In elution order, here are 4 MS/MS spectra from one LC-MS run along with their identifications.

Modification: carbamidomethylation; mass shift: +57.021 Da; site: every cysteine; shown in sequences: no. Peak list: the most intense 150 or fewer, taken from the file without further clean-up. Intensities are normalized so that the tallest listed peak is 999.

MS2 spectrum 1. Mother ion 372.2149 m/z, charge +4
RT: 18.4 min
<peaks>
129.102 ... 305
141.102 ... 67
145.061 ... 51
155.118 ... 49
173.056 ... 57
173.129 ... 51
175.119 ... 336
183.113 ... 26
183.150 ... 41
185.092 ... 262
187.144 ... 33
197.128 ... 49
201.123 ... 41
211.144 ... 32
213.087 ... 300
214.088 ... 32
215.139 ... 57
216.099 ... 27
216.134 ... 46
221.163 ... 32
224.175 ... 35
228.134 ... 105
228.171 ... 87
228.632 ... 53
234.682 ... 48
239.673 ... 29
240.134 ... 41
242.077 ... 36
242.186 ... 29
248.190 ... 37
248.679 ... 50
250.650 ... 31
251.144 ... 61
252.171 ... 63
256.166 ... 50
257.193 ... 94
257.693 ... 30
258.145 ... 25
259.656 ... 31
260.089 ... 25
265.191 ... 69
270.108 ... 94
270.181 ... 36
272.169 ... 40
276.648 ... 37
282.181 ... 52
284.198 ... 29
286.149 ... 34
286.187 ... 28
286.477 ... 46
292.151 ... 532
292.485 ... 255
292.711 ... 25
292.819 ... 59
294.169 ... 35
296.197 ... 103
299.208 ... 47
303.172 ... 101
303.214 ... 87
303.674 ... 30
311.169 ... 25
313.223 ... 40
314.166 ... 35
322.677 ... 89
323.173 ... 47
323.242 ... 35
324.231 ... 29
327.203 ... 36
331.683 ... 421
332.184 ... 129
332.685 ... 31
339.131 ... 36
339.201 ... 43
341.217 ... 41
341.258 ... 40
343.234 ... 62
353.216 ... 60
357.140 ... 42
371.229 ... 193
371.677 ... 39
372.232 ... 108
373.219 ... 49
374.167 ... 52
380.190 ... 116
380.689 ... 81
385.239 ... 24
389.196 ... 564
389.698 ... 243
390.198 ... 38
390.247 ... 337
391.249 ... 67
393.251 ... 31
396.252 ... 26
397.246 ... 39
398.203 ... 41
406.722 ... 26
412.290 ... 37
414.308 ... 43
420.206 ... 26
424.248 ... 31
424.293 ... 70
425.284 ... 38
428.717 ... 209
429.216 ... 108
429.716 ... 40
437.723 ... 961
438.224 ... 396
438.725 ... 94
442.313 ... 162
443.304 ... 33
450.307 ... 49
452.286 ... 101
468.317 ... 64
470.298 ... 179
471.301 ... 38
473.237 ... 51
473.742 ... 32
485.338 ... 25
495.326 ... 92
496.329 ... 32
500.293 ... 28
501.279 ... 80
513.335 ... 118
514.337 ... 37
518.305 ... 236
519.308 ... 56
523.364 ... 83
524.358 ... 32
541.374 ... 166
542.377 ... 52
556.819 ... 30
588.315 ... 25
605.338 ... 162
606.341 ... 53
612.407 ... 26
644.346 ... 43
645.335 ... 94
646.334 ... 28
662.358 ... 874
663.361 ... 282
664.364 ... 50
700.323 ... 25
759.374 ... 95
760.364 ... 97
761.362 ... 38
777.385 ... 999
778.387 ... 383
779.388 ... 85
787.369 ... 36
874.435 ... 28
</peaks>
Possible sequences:
1. VKLTVAPDGSQSKR	99%
Chemical formula: C63H112N20O21
Monoisotopic mass: 1484.8311 Da
Precursor mass error: -0.4 ppm
Backbone bonds with an ion: 11 of 13
Residues whose order the peaks leave open: V1-K2, T4-V5
What each peak is: {"145.06": "internal GS", "173.06": "internal DG", "173.13": "internal TV-28", "175.12": "y_1", "183.11": "internal TV-18", "185.09": "internal PD-28", "187.14": "internal LT-28", "197.13": "internal LT-18", "201.12": "internal TV", "211.14": "b_2-17", "213.09": "internal PD", "214.09": "internal PD+i", "215.14": "internal LT", "216.10": "internal SQ", "216.13": "internal SK", "228.17": "b_2", "242.08": "internal DGS-18", "242.19": "internal KL", "250.65": "y_4-18^2", "251.14": "y_4-17^2", "259.66": "y_4^2", "260.09": "internal DGS", "270.11": "internal PDG", "286.19": "y_2-17", "292.15": "y_8^3", "292.49": "y_8^3+i", "292.82": "y_8^3+2i", "294.17": "y_5-18^2", "303.17": "y_5^2", "303.21": "y_2", "303.67": "y_5^2+i", "322.68": "y_6-18^2", "323.17": "y_6-17^2", "323.24": "b_3-18", "324.23": "b_3-17", "331.68": "y_6^2", "332.18": "y_6^2+i", "332.69": "y_6^2+2i", "341.26": "b_3", "343.23": "internal KLT", "357.14": "internal PDGS", "380.19": "y_7-18^2", "380.69": "y_7-18^2+i", "389.20": "y_7^2", "389.70": "y_7^2+i", "390.20": "y_7^2+2i", "390.25": "y_3", "391.25": "y_3+i", "424.29": "b_4-18", "428.72": "y_8-18^2", "429.22": "y_8-18^2+i", "429.72": "y_8-18^2+2i", "437.72": "y_8^2", "438.22": "y_8^2+i", "438.73": "y_8^2+2i", "473.24": "y_9^2", "473.74": "y_9^2+i", "500.29": "y_4-18", "501.28": "y_4-17", "518.31": "y_4", "519.31": "y_4+i", "523.36": "b_5-18", "541.37": "b_5", "542.38": "b_5+i", "588.32": "y_5-17", "605.34": "y_5", "606.34": "y_5+i", "612.41": "b_6", "644.35": "y_6-18", "645.34": "y_6-17", "646.33": "y_6-17+i", "662.36": "y_6", "663.36": "y_6+i", "664.36": "y_6+2i", "759.37": "y_7-18", "760.36": "y_7-17", "761.36": "y_7-17+i", "777.39": "y_7", "778.39": "y_7+i", "779.39": "y_7+2i", "874.44": "y_8"}

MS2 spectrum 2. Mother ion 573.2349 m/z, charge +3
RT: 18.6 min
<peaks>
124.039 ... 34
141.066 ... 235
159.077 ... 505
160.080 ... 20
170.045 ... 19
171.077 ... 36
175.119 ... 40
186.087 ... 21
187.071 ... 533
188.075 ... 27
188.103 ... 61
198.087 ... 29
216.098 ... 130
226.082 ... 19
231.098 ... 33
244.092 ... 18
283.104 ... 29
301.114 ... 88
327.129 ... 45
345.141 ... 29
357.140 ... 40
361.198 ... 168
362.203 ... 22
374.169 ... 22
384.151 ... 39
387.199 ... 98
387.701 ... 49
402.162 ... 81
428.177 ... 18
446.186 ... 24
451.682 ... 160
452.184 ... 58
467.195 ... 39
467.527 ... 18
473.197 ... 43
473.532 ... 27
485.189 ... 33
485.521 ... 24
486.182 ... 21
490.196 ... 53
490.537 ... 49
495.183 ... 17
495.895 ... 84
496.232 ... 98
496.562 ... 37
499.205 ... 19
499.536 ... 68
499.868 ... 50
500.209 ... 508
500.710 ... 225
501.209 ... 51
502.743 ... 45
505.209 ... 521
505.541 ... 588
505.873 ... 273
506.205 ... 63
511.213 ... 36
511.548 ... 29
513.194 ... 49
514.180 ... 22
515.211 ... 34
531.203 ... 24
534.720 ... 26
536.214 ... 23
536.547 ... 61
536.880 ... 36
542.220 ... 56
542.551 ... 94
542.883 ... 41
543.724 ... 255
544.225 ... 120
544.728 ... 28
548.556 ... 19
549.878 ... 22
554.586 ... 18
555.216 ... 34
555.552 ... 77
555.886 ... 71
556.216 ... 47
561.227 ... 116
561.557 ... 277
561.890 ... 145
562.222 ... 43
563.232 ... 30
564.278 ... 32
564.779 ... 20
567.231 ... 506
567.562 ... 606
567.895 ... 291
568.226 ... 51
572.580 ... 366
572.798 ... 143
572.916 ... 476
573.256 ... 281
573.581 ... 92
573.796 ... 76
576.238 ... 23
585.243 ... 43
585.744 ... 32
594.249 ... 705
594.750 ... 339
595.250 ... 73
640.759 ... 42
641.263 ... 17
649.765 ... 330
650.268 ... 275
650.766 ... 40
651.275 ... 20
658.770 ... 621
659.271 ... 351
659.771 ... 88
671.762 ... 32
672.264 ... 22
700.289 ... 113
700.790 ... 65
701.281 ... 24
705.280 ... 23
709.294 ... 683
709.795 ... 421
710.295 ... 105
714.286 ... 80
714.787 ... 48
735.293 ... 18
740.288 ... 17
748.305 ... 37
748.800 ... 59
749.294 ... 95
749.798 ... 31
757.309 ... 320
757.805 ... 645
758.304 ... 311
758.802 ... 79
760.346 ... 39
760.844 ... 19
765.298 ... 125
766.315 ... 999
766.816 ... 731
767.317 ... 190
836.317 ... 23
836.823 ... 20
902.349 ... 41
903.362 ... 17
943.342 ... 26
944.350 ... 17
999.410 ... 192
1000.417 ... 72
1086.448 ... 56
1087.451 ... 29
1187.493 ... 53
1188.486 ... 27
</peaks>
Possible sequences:
1. GENTETSPHDCEWR	99%
Chemical formula: C69H100N22O28S
Monoisotopic mass: 1716.6798 Da
Precursor mass error: +1.8 ppm
Backbone bonds with an ion: 11 of 13
Residues whose order the peaks leave open: G1-E2, C11-E12
What each peak is: {"159.08": "a_2", "160.08": "a_2+i", "175.12": "y_1", "187.07": "b_2", "188.08": "b_2+i", "188.10": "internal NT-28", "198.09": "internal NT-18", "216.10": "internal NT", "226.08": "internal EN-18", "231.10": "internal TE", "244.09": "internal EN", "283.10": "b_3-18", "301.11": "b_3", "327.13": "internal ENT-18", "345.14": "internal ENT", "361.20": "y_2", "362.20": "y_2+i", "374.17": "a_4", "384.15": "b_4-18", "402.16": "b_4", "446.19": "internal NTET", "451.68": "y_6^2", "452.18": "y_6^2+i", "473.20": "y_11^3", "473.53": "y_11^3+i", "500.21": "y_7^2", "500.71": "y_7^2+i", "501.21": "y_7^2+2i", "511.21": "y_12^3", "511.55": "y_12^3+i", "513.19": "b_5-18", "514.18": "b_5-17", "531.20": "b_5", "534.72": "b_10^2", "543.72": "y_8^2", "544.23": "y_8^2+i", "544.73": "y_8^2+2i", "567.23": "precursor-18^3", "567.56": "precursor-17^3", "567.90": "precursor-17^3+i", "568.23": "precursor-17^3+2i", "585.24": "y_9-18^2", "585.74": "y_9-18^2+i", "594.25": "y_9^2", "594.75": "y_9^2+i", "595.25": "y_9^2+2i", "649.77": "y_10-18^2", "650.27": "y_10-18^2+i", "650.77": "y_10-18^2+2i", "658.77": "y_10^2", "659.27": "y_10^2+i", "659.77": "y_10^2+2i", "700.29": "y_11-18^2", "700.79": "y_11-18^2+i", "709.29": "y_11^2", "709.80": "y_11^2+i", "710.30": "y_11^2+2i", "757.31": "y_12-18^2", "757.81": "y_12-17^2", "758.30": "y_12-17^2+i", "758.80": "y_12-17^2+2i", "765.30": "y_5", "766.32": "y_12^2", "766.82": "y_12^2+i", "767.32": "y_12^2+2i", "902.35": "y_6", "999.41": "y_7", "1000.42": "y_7+i", "1086.45": "y_8", "1087.45": "y_8+i", "1187.49": "y_9", "1188.49": "y_9+i"}

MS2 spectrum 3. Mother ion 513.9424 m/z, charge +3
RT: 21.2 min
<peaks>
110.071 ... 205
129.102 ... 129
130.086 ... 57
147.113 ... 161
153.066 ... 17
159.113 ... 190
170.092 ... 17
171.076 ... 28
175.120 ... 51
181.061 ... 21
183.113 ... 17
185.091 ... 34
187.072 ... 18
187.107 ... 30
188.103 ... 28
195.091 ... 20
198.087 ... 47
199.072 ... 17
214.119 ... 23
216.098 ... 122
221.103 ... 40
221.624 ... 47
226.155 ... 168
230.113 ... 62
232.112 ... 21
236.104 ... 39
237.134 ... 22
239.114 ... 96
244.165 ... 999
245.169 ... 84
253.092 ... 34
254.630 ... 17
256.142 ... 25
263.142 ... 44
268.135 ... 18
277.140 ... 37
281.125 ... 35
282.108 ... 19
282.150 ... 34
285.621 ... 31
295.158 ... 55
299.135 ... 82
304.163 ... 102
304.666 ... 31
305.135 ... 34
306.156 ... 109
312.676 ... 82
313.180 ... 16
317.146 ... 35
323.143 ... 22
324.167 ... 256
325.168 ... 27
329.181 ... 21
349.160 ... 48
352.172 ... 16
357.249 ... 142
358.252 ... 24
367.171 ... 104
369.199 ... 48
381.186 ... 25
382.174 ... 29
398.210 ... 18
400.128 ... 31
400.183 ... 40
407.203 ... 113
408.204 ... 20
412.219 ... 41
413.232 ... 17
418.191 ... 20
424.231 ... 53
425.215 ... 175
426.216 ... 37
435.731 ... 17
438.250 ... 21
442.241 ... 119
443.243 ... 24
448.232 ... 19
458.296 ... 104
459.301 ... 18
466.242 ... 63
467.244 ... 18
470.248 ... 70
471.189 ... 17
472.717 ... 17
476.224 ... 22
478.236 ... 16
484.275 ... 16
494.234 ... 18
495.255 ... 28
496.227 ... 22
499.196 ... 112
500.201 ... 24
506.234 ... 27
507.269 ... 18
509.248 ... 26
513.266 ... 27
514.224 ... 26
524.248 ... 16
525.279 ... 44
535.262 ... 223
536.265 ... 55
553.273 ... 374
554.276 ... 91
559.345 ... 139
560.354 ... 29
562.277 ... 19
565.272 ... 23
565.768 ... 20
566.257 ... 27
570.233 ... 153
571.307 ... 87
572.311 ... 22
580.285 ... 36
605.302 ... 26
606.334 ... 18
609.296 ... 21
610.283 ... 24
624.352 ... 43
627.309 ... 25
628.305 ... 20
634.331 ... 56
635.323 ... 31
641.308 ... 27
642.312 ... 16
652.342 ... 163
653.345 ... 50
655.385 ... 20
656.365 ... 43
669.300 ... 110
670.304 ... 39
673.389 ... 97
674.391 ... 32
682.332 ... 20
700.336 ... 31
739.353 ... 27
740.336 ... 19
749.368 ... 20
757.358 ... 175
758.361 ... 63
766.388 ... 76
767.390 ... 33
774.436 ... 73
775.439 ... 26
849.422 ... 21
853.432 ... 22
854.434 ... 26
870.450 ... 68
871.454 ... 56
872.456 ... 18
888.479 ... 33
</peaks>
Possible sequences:
1. SVHTQVNTNTTLPK	99%
Chemical formula: C65H110N20O23
Monoisotopic mass: 1538.8053 Da
Precursor mass error: +0.1 ppm
Backbone bonds with an ion: 12 of 13
Residues whose order the peaks leave open: S1-V2
What each peak is: {"110.07": "Imm-H", "129.10": "y_1-18", "130.09": "y_1-17", "147.11": "y_1", "159.11": "a_2", "187.11": "b_2", "188.10": "internal NT-28", "198.09": "internal NT-18", "214.12": "internal VN", "216.10": "internal NT", "221.10": "internal HT-18", "226.16": "y_2-18", "230.11": "internal TQ", "237.13": "internal VH", "239.11": "internal HT", "244.17": "y_2", "245.17": "y_2+i", "268.14": "b_5-18^2", "277.14": "b_5^2", "299.14": "internal TNT-18", "306.16": "b_3-18", "317.15": "internal TNT", "324.17": "b_3", "325.17": "b_3+i", "329.18": "internal TQV", "349.16": "internal HTQ-18", "357.25": "y_3", "358.25": "y_3+i", "367.17": "internal HTQ", "407.20": "b_4-18", "408.20": "b_4-18+i", "418.19": "internal TNTT", "425.22": "b_4", "426.22": "b_4+i", "458.30": "y_4", "459.30": "y_4+i", "466.24": "internal VHTQ", "467.24": "internal VHTQ+i", "525.28": "a_5", "535.26": "b_5-18", "536.27": "b_5-18+i", "553.27": "b_5", "554.28": "b_5+i", "559.35": "y_5", "560.35": "y_5+i", "634.33": "b_6-18", "652.34": "b_6", "653.35": "b_6+i", "656.37": "y_6-17", "673.39": "y_6", "674.39": "y_6+i", "766.39": "b_7", "767.39": "b_7+i", "774.44": "y_7", "775.44": "y_7+i", "849.42": "b_8-18", "888.48": "y_8"}

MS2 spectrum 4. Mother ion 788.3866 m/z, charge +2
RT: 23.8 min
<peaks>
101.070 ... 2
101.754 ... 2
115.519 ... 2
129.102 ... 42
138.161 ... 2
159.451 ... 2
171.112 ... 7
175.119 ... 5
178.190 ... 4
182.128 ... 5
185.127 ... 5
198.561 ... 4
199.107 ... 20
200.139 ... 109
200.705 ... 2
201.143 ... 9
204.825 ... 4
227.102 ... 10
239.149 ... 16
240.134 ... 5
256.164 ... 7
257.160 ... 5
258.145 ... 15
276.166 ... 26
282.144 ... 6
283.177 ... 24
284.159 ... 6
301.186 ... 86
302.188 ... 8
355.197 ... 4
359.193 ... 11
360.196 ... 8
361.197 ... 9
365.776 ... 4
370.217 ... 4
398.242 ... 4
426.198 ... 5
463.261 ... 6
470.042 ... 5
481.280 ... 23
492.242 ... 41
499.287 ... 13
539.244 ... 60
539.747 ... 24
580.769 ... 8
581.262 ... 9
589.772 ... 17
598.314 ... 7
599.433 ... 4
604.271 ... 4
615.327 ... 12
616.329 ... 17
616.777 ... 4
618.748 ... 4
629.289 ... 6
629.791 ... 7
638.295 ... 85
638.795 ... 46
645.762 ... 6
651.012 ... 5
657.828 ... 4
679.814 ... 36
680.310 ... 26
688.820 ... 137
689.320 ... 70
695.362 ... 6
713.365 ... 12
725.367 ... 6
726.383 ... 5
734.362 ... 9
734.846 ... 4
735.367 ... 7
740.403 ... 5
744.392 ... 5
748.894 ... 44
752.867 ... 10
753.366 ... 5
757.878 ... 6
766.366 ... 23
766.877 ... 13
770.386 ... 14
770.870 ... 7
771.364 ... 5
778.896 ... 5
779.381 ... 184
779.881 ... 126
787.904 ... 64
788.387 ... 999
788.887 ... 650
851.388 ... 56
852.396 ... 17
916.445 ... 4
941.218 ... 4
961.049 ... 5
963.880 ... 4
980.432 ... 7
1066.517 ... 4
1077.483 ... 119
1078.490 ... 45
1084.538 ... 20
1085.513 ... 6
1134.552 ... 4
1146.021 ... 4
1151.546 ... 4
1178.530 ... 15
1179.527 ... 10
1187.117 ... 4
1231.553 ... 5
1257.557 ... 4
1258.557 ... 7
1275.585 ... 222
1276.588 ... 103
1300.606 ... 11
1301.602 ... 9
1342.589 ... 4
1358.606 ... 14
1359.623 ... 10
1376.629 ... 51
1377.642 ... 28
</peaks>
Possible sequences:
1. AKTPTPEPFDSETR	99%
Chemical formula: C68H106N18O25
Monoisotopic mass: 1574.7577 Da
Precursor mass error: +0.6 ppm
Backbone bonds with an ion: 10 of 13
Residues whose order the peaks leave open: P8-D10, S11-E12
What each peak is: {"171.11": "internal TP-28", "175.12": "y_1", "182.13": "b_2-18", "199.11": "internal TP", "200.14": "b_2", "201.14": "b_2+i", "227.10": "internal PE", "276.17": "y_2", "283.18": "b_3-18", "284.16": "b_3-17", "301.19": "b_3", "302.19": "b_3+i", "398.24": "b_4", "426.20": "y_7^2", "481.28": "b_5-18", "492.24": "y_4", "499.29": "b_5", "539.24": "y_9^2", "539.75": "y_9^2+i", "580.77": "y_10-18^2", "589.77": "y_10^2", "629.29": "y_11-18^2", "629.79": "y_11-18^2+i", "638.30": "y_11^2", "638.80": "y_11^2+i", "679.81": "y_12-18^2", "680.31": "y_12-18^2+i", "688.82": "y_12^2", "689.32": "y_12^2+i", "752.87": "y_13^2", "753.37": "y_13^2+i", "779.38": "precursor-18^2", "779.88": "precursor-18^2+i", "788.39": "precursor^2", "788.89": "precursor^2+i", "851.39": "y_7", "852.40": "y_7+i", "980.43": "y_8", "1066.52": "b_10-18", "1077.48": "y_9", "1078.49": "y_9+i", "1084.54": "b_10", "1178.53": "y_10", "1179.53": "y_10+i", "1258.56": "y_11-17", "1275.59": "y_11", "1276.59": "y_11+i", "1300.61": "b_12", "1301.60": "b_12+i", "1376.63": "y_12", "1377.64": "y_12+i"}

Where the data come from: Sample details: run type: standard. Peptide fragmentation: HCD. These are synthetic peptides, not a digest.